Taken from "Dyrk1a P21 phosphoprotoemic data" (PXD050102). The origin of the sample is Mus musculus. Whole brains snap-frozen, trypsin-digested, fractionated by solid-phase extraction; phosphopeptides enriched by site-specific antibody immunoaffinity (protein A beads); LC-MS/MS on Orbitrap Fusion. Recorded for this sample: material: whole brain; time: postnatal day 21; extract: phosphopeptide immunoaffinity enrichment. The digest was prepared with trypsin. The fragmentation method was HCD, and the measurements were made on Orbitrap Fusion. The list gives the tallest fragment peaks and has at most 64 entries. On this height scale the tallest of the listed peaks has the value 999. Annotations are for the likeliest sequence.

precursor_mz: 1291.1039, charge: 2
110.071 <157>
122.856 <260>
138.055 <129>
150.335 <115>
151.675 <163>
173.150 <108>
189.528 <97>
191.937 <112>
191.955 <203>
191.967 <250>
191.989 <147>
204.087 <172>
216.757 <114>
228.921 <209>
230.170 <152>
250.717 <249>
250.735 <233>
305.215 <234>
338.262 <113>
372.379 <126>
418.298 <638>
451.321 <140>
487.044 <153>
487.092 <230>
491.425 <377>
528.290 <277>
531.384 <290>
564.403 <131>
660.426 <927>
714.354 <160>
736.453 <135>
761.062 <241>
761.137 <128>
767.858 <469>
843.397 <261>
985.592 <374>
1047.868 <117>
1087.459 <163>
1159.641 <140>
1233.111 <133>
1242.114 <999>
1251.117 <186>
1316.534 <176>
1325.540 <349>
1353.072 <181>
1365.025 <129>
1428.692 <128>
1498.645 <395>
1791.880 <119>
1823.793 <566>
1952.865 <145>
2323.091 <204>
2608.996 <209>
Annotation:
- 528.290: y6
- 714.354: y8 +GE
- 843.397: y9 +E
- 1087.459: y11 +ED
- 1316.534: y14 +GGD
- 418.298: b1 +(+304.21)-L
- 531.384: b2 +L
- 660.426: b3 +E
- 985.592: b6 +PLD
- 1498.645: y16-98
- 1823.793: y19-98
- 1952.865: y20-98
- 1242.114: parent-98^2
- 305.215: cleaved tag
Hits:
1. (+304.21)-LLEPLDLS(+79.97)GGDEDEGEAAGGPR	0.90
Error: +0.6 ppm
Matched intensity: 44%
Bonds covered: 9 of 21
Measured neutral mass: 2580.193 Da
Order not shown by the fragments: P4-D6, L7-S8, G9-D11, E12-D13, G15-E16, A17-R22